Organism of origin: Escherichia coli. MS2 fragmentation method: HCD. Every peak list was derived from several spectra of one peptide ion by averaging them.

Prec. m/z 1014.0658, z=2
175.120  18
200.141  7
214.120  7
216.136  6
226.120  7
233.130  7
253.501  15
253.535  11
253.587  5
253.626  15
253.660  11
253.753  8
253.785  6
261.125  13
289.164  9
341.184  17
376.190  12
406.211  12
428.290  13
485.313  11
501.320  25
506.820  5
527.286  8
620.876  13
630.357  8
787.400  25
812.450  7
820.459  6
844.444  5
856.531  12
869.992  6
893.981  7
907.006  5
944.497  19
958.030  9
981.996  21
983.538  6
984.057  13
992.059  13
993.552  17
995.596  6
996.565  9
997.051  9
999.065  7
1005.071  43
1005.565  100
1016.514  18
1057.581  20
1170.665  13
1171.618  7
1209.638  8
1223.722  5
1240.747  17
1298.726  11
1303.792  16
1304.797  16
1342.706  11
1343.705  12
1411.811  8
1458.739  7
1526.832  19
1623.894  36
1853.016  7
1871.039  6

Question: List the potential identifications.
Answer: SKINQTDIDRLIELVGGR
Conf.: confident

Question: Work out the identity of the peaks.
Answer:
- y1, 175.120
- y3, 289.164
- y5, 501.320
- y6, 630.357
- y8, 856.531
- y9(2+), 506.820
- y11, 1240.747
- y11(2+), 620.876
- b2, 216.136
- b7, 787.400
- b10, 1171.618
- b13, 1526.832
- b14(2+), 820.459
- b15(2+), 869.992
- b17, 1853.016
- y11-17, 1223.722
- parent-18(2+), 1005.071
- parent-17(2+), 1005.565
- int(VGG), 214.120